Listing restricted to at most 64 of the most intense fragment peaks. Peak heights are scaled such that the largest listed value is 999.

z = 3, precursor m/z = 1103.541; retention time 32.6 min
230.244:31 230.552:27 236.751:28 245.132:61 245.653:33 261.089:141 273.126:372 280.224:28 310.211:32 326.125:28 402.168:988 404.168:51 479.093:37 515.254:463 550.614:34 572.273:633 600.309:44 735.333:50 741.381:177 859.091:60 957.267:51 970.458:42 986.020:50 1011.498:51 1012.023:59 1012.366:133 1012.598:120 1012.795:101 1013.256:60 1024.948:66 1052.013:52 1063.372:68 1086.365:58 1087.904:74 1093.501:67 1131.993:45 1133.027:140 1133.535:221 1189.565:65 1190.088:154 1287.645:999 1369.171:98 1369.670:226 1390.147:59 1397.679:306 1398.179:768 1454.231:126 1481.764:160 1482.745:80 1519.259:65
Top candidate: (fo)-LMELGYPVLYYENVDGGHAASANLAETARR
Estimated confidence: toss-up, 40%
Precursor neutral mass: 3307.601 Da
Peak assignments:
230.244 31 ?
230.552 27 ?
236.751 28 ?
245.132 61 a2
245.653 33 ?
261.089 141 internal-ME
273.126 372 b2
280.224 28 ?
310.211 32 internal-PVL
326.125 28 ?
402.168 988 b3
404.168 51 ?
479.093 37 ?
515.254 463 b4
550.614 34 ?
572.273 633 b5
600.309 44 ?
735.333 50 b6
741.381 177 y15^2
859.091 60 ?
957.267 51 ?
970.458 42 ?
986.020 50 ?
1011.498 51 ?
1012.023 59 ?
1012.366 133 ?
1012.598 120 ?
1012.795 101 ?
1013.256 60 ?
1024.948 66 ?
1052.013 52 ?
1063.372 68 ?
1086.365 58 ?
1087.904 74 ?
1093.501 67 ?
1131.993 45 ?
1133.027 140 y21^2
1133.535 221 y21^2 M+1
1189.565 65 y22^2
1190.088 154 ?
1287.645 999 y24^2
1369.171 98 y25^2
1369.670 226 y25^2 M+1
1390.147 59 ?
1397.679 306 y26^2
1398.179 768 y26^2 M+1
1454.231 126 y27^2
1481.764 160 y15
1482.745 80 ?
1519.259 65 ?

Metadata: The sample comes from Caulobacter vibrioides NA1000. The study examines three hipBA toxin-antitoxin modules in Caulobacter crescentus and their role in antibiotic persistence and phosphorylation of aminoacyl-tRNA synthetases. These runs are an initial phosphoproteome of unstressed wild-type NA1000 in exponential growth, analysed as strong cation exchange fractions enriched for phosphopeptides. Experimental condition: strain: NA1000; material: cells; genotype: wild type; time: exponential phase; medium: PYE; extract: SCX fraction, IMAC phosphopeptide enrichment. Enzyme used for proteolysis: trypsin. Note that the data were acquired on Q Exactive with HCD fragmentation.